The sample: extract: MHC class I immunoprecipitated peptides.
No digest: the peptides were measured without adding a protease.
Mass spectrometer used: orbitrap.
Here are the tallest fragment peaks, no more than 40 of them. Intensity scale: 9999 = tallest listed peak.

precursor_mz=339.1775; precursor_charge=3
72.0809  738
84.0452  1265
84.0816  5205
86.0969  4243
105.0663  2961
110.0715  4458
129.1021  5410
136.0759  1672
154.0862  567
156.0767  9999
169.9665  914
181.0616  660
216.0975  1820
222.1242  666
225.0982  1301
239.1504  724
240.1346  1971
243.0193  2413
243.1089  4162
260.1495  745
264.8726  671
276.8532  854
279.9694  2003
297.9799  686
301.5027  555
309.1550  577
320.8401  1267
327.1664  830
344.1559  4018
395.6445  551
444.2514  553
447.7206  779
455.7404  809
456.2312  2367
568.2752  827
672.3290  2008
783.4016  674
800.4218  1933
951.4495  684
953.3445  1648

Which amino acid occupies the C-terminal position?
It is histidine (H).

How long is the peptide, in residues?
The peptide has 9 residues.

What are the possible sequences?
SQKSQLTSH, probability 99%

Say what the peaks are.
84.05 → imm Q-NH3
84.08 → imm K-NH3
86.10 → imm L/I
110.07 → imm H
156.08 → y1
216.10 → b2
225.10 → y2-H2O
243.11 → y2
327.17 → b3-NH3
344.16 → y3
455.74 → y8-H2O^2+
456.23 → y8-NH3^2+
568.28 → y5-NH3
672.33 → y6
783.40 → y7-NH3
800.42 → y7

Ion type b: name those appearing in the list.
b2.

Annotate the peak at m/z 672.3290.
The identity of the m/z 672.3290 peak is y6: the last 6 residues (SQLTSH), charge 1+.

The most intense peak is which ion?
mz=156.0767; ion=y1; description=the last residue (H), charge 1+